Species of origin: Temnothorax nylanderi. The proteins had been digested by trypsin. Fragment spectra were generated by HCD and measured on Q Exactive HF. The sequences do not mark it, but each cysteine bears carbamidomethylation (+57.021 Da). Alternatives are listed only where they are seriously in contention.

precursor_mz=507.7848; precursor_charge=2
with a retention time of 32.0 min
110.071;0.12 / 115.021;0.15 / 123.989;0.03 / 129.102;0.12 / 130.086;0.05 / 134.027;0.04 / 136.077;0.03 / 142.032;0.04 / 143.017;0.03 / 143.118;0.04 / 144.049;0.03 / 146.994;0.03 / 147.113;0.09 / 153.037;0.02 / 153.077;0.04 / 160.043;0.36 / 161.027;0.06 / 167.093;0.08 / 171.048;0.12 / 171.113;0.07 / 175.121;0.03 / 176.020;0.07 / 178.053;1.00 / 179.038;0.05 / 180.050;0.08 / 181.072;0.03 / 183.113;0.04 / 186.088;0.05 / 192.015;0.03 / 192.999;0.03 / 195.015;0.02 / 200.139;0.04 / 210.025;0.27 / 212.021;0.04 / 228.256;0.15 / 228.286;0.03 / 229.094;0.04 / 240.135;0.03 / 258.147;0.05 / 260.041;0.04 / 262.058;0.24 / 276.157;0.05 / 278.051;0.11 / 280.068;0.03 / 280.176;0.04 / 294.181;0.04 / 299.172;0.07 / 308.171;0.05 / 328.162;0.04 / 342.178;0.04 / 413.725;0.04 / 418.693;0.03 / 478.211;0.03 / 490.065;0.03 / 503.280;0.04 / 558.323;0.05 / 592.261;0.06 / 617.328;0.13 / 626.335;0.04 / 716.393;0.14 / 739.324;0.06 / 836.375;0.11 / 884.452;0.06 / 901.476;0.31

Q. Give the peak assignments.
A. 147.11 -> y1 +K; 276.16 -> y2 +E; 503.28 -> y4 +NI; 617.33 -> y5 +N; 716.39 -> y6 +V; 901.48 -> y8 +GQ; 171.11 -> b2 +IG; 299.17 -> b3 +Q; 129.10 -> y1-H2O; 130.09 -> y1-NH3; 258.15 -> y2-H2O; 413.73 -> y7-H2O++; 884.45 -> y8-NH3; 143.12 -> a2; 328.16 -> internal VNN; 342.18 -> internal QVN

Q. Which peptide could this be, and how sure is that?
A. IGQVNNIEK - very strong, 99%

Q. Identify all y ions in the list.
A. y1, y2, y4, y5, y6 and y8.

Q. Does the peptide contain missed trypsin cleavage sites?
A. No site was missed.